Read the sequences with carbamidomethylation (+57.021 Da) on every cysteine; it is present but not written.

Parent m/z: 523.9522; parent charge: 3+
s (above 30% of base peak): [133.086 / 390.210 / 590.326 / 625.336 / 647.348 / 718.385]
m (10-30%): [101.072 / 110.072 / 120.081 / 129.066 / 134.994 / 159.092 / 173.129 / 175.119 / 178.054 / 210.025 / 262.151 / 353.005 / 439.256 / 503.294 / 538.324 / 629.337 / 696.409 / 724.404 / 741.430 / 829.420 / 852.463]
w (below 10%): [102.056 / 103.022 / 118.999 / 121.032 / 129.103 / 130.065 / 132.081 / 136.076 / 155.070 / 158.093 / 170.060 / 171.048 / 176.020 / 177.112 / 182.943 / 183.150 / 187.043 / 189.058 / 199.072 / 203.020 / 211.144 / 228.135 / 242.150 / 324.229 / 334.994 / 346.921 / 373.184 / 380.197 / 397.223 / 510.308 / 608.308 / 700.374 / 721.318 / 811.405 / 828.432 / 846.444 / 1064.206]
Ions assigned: imm(Q) = 101.07 | int AG = 129.07 | y1-NH3 = 158.09 | imm(W) = 159.09 | y1 = 175.12 | int PL-CO = 183.15 | int PL = 211.14 | int VQ = 228.14 | int LQ = 242.15 | y2 = 262.15 | int PLL = 324.23 | y3-NH3 = 373.18 | y3 = 390.21 | b3 = 397.22 | int PLLD = 439.26 | y4 = 503.29 | b4 = 510.31 | int PLLDV = 538.32 | y5 = 590.33 | b5 = 625.34 | y6-H2O = 629.34 | y6 = 647.35 | a6 = 696.41 | y7-H2O = 700.37 | y7 = 718.39 | b6 = 724.40 | y8-H2O = 828.43 | y8-NH3 = 829.42 | y8 = 846.44 | b7 = 852.46
Suggested sequence: WPLLDVQAGSLQSR
Confidence in the match: 99%
Elemental formula: C70H112N20O21
Calculated monoisotopic mass: 1568.8311 Da
Error: +2.3 ppm
Intensity explained: 66%
Protein: Transcription factor 7-like 2 (TCF7L2, Q9NQB0)
Protein positions: 156-169
Measured neutral mass: 1568.835 Da
Residues the ladder does not order: W1-L3

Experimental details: Sample organism: Homo sapiens. Recorded for this sample: strain: U2OS; material: cells; method: Q Exactive HF. Proteins were digested with trypsin. The peptide ions were fragmented by HCD.